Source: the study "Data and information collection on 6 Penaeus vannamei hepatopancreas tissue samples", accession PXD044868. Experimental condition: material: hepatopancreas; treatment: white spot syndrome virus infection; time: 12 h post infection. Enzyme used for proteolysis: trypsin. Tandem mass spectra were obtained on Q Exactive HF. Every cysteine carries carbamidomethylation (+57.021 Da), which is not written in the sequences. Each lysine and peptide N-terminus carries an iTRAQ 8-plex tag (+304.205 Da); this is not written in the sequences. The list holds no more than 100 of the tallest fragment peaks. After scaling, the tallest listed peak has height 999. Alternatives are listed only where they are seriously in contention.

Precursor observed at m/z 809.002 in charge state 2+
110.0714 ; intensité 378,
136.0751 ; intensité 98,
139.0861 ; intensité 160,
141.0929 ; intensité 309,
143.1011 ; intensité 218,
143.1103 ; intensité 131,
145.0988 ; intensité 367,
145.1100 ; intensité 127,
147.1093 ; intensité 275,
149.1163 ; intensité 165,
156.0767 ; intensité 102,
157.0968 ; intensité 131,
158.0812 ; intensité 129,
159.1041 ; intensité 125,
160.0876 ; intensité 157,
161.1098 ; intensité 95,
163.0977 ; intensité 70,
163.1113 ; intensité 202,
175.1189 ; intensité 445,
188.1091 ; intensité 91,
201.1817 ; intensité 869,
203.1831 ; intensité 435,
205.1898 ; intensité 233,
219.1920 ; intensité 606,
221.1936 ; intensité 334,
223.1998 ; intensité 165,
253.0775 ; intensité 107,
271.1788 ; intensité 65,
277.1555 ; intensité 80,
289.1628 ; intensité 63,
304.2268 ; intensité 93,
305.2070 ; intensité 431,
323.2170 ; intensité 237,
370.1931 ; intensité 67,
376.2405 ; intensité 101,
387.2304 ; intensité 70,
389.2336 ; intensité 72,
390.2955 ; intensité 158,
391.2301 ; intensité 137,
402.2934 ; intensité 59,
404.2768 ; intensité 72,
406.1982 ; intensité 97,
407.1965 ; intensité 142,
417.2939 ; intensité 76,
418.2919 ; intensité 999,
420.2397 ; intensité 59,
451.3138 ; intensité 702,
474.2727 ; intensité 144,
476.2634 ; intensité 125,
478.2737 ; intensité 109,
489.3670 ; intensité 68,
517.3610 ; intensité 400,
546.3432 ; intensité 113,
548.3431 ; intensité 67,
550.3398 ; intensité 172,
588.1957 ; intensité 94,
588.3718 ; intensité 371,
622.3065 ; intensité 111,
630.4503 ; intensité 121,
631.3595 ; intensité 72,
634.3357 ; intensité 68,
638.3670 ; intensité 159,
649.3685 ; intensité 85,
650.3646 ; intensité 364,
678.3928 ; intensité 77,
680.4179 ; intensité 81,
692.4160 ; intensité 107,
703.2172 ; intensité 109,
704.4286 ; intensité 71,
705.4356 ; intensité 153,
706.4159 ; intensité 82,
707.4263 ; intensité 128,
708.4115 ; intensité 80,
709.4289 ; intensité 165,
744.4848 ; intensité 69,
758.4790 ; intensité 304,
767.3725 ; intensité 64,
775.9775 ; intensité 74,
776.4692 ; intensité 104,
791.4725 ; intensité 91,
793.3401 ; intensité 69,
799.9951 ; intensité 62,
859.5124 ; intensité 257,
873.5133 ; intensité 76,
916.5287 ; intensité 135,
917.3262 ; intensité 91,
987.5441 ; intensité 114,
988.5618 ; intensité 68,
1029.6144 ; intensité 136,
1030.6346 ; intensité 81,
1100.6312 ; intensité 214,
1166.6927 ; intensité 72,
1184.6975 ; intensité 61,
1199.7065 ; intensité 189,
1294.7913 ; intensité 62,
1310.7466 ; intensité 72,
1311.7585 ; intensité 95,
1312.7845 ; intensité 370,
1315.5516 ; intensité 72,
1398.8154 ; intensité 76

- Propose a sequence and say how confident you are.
  1. LVLNDGIHK - 99%

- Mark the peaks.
  y1 = 451.3138, y2 = 588.3718, y4 = 758.4790, y5 = 873.5133, y6 = 987.5441, y7 = 1100.6312, y8 = 1199.7065, b1 = 418.2919, b2 = 517.3610, b3 = 630.4503, b4 = 744.4848, b5 = 859.5124, b6 = 916.5287, b7 = 1029.6144, b8 = 1166.6927, a1 = 390.2955, a2 = 489.3670, precursor-H2O(2+) = 799.9951, immonium H = 110.0714

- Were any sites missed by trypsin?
  None were missed.

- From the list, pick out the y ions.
  y1, y2, y4, y5, y6, y7 and y8.

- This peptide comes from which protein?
  Putative serine proteinase inhibitor (C7M84_022165, A0A3R7QNE7), residues 304 to 312.

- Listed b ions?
  b1, b2, b3, b4, b5, b6, b7 and b8.